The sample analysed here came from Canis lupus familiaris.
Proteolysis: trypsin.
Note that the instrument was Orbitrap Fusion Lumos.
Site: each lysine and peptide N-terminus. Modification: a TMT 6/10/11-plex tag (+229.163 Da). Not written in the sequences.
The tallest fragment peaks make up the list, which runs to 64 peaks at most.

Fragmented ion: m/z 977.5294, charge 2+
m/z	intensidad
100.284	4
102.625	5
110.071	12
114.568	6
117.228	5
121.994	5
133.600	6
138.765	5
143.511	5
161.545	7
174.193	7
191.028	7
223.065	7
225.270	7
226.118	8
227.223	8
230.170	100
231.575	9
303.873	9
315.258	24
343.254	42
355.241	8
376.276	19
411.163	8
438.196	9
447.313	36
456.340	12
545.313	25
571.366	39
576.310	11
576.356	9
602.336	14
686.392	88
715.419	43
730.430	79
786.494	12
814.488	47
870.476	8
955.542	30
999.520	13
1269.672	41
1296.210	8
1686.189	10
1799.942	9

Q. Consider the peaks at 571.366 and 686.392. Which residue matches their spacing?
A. That is a gap of 115.026, so it matches aspartate (D) (residue mass 115.027).

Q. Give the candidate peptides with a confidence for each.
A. ILDDPSEPQPGEAK (99%)

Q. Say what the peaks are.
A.
- 226.12: int(PQ)
- 230.17: tag ion
- 315.26: a1
- 343.25: b1
- 376.28: y1
- 447.31: y2
- 456.34: b2
- 571.37: b3
- 576.36: y3
- 686.39: b4
- 730.43: y5
- 870.48: b6
- 955.54: y7
- 999.52: b7

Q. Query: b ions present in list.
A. b1, b2, b3, b4, b6 and b7.

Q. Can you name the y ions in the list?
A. y1, y2, y3, y5 and y7.

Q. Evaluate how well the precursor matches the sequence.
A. Taking 977.5303 as the calculated m/z, the error equals -0.9 ppm.